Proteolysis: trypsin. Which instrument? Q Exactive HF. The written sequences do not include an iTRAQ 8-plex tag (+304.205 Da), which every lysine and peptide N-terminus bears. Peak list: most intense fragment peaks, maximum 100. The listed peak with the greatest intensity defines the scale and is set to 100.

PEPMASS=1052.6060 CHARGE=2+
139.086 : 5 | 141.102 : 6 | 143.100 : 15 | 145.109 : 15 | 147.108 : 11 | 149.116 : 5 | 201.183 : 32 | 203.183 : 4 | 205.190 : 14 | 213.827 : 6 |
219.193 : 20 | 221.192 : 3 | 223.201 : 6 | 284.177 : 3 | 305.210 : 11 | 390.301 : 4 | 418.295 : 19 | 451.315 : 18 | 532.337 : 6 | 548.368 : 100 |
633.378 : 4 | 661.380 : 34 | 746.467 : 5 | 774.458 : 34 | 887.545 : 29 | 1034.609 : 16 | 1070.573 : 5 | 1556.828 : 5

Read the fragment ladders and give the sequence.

From precursor m/z 1052.6060 and charge 2+, the neutral mass comes to 2103.197 Da.

The y ladder begins at 19.018 (water plus a proton) and is read from the C-terminus:
y1 451.315: +432.297 = K(+304.21)
y2 548.368: +97.053 = P
y? 1070.573: +522.205 = a stretch of undetermined residues
The gap from the last y ion to the whole peptide (MH+) is 1033.63, which corresponds to a stretch of undetermined residues

b-ion series, N-terminus onward, starting at 1.007 (a proton):
b1 418.295: +417.288 = L/I with the terminal +304.21
b2 532.337: +114.042 = N
b3 661.380: +129.043 = E
b4 774.458: +113.078 = L/I
b5 887.545: +113.087 = L/I
b6 1034.609: +147.064 = F
b? 1556.828: +522.219 = a stretch of undetermined residues
Step from the final b ion to the whole peptide (MH+ - H2O): 529.37 = possibly K(+304.21) + P

That gives LNELLF[522.219]PK; these steps do not settle the rest. L = Leu or Ile.

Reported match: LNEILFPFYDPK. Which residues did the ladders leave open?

PFYD weighs 522.211, for the gap of 522.219.
The whole peptide comes to 2103.187 Da, against 2103.197 measured.

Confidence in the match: 90%
Identified fragments:
- 305.210: intact tag
- 390.301: a1
- 418.295: b1
- 451.315: y1
- 532.337: b2
- 548.368: y2
- 633.378: a3
- 661.380: b3
- 746.467: a4
- 774.458: b4
- 887.545: b5
- 1034.609: b6
- 1070.573: y6
- 1556.828: b10